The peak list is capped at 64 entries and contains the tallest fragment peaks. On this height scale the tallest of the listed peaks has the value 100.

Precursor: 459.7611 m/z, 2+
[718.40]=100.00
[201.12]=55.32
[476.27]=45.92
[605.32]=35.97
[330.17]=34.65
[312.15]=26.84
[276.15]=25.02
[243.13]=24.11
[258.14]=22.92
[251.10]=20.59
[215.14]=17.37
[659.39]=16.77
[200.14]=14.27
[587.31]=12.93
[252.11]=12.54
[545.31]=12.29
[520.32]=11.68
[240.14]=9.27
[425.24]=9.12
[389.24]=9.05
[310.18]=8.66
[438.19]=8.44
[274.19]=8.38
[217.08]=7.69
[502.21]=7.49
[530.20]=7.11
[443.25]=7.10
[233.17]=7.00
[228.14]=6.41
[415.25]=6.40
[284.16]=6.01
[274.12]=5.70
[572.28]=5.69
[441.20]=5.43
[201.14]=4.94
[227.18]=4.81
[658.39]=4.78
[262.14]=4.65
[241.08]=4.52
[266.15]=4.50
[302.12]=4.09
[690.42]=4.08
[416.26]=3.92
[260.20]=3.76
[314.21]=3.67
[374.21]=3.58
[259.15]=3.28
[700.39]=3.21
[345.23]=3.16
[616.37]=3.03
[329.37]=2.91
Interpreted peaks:
276.15 y2
389.24 y3
476.27 y4
605.32 y5
718.40 y6
201.12 b2
314.21 b3
443.25 b4
258.14 y2-H2O
587.31 y5-H2O
700.39 y6-H2O
425.24 b4-H2O
217.08 internal-ES
Top hit: SLLESLEK
Estimated confidence: 99%
Modifications: none
Mass error: +0.7 ppm
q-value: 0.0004
Observed mass: 917.508 Da
Residues whose order the peaks leave open: S1-L2, E7-K8

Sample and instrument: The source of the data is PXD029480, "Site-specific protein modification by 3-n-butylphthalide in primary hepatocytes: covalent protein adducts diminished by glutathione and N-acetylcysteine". Source organism: Rattus norvegicus. The digestion used trypsin. Tandem mass spectra were obtained on Q Exactive HF-X.